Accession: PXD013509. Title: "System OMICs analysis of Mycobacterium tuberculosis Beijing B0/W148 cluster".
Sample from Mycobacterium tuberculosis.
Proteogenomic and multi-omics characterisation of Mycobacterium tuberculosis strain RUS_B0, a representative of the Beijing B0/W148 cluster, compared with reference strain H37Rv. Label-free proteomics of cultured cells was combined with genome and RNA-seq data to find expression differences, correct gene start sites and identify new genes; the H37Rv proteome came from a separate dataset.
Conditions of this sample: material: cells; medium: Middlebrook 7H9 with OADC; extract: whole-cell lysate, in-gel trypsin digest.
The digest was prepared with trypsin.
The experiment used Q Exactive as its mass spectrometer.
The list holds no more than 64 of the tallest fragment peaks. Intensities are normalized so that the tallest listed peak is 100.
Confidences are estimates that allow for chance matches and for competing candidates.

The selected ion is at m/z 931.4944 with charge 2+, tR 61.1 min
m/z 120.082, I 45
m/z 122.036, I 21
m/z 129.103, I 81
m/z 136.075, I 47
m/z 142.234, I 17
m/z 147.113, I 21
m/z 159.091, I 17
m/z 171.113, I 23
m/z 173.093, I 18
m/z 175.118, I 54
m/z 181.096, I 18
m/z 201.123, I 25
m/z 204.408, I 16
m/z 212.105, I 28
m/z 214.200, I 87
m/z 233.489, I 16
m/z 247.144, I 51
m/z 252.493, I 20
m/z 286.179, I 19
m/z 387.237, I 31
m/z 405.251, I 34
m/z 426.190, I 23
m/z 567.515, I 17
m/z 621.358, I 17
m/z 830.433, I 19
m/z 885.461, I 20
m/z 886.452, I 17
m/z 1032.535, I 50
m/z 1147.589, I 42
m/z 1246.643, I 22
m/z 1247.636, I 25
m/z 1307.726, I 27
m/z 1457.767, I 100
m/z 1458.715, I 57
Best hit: KLYPNVDFYTGLIYR (90%)
Modified residues: none | Chemical formula: C90H132N20O23 | Mass error: -1.7 ppm | Explained intensity: 42% | Cleavages seen: 5 of 14 | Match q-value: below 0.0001 | Taxon: Mycobacterium tuberculosis | Observed mass: 1860.974 Da | Stretches of unproven order: K1-Y3, P4-N5, F8-Y14
Assigned peaks:
  120.08 immonium F
  136.08 immonium Y
  175.12 y1
  387.24 b3-18
  405.25 b3
  830.43 b7
  1032.54 y8
  1147.59 y9
  1246.64 y10
  1247.64 y10 isotope
  1457.77 y12